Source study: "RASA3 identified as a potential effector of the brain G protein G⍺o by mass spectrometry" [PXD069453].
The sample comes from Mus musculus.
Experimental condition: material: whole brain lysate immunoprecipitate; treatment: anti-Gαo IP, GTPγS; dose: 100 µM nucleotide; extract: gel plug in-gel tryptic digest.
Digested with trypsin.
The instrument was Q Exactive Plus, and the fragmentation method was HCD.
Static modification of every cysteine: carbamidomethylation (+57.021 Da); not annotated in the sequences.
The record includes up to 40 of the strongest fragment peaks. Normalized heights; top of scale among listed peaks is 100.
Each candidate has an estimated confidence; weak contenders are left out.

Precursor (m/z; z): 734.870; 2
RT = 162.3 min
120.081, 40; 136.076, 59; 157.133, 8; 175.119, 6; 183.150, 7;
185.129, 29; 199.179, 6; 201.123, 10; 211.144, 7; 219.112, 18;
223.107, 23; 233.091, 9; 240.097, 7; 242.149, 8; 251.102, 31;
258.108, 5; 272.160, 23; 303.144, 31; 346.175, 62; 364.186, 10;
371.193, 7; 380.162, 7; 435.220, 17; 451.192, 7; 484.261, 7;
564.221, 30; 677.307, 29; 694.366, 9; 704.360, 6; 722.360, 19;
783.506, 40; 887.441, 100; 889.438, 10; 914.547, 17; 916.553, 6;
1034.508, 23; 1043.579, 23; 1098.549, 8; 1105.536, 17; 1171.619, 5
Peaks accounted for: 303.14 -> y2+ +HF, 564.22 -> y4+ +CT, 677.31 -> y5+ +L, 887.44 -> y7+ +PL, 1034.51 -> y8+ +F, 1105.54 -> y9+ +A, 251.10 -> b2+ +YS, 364.19 -> b3+ +I, 435.22 -> b4+ +A, 233.09 -> b2-H2O+, 346.18 -> b3-H2O+, 223.11 -> a2+, 157.13 -> int IA-CO, 183.15 -> int PL-CO, 185.13 -> int IA, 201.12 -> int SI, 211.14 -> int PL, 219.11 -> int AF, 272.16 -> int SIA, 722.36 -> int PLLCTH, 120.08 -> Imm-F, 136.08 -> Imm-Y
Hits:
1) YSIAFPLLCTHF, probability 99%
Modified residues: only the fixed ones | Molecular formula: C71H101N15O17S | Backbone bonds with an ion: 7 of 11 | Protein: Nck-associated protein 1 (Nckap1, P28660) | Residues: 565-576 | Measured neutral mass: 1467.725 Da | Order not shown by the fragments: Y1-S2, P6-L7, C9-T10, H11-F12